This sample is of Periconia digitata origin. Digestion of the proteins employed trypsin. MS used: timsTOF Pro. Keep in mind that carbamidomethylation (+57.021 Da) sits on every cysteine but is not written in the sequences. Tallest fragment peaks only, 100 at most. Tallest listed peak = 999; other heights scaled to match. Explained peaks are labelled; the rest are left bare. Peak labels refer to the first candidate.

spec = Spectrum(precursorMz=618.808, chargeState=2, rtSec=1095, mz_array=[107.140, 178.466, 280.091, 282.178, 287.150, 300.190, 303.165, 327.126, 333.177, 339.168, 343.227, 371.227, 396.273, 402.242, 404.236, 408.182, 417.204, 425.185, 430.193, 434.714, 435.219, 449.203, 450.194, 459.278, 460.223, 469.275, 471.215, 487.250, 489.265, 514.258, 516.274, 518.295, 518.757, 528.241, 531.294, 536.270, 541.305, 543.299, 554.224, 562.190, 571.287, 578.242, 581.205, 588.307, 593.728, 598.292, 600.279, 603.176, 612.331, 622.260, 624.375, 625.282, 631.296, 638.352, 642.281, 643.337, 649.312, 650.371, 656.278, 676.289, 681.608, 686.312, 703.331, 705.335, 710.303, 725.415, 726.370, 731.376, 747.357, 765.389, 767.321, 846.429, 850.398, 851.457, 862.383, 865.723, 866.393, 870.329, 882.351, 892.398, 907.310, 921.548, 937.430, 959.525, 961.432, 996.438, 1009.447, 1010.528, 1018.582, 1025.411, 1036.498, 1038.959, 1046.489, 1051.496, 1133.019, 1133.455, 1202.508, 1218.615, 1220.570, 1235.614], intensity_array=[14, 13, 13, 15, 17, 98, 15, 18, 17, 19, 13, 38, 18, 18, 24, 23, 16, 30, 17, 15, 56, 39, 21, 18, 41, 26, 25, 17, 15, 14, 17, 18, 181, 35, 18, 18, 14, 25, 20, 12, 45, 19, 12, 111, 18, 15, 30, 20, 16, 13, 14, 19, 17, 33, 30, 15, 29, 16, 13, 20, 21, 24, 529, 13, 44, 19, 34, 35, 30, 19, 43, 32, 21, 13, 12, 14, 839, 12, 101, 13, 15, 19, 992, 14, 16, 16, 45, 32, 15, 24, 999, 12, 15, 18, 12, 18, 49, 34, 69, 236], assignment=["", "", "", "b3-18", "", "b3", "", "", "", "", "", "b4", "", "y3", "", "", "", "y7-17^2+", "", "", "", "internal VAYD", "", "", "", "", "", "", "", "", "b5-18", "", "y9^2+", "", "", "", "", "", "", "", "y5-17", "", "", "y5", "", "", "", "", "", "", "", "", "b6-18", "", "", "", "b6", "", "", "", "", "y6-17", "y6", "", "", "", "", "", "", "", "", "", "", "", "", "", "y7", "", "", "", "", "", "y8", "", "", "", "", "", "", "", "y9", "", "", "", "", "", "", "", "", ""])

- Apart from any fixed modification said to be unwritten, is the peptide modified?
  No modification to report.

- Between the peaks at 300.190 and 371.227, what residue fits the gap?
  Gap 71.037: alanine (A), residue mass 71.037.

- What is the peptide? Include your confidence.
  - TVVAYDEGNLR (near certain)

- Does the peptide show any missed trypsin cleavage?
  Missed sites: 0.

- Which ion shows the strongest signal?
  mz=1036.498; ion=y9; description=the last 9 residues (VAYDEGNLR), charge 1+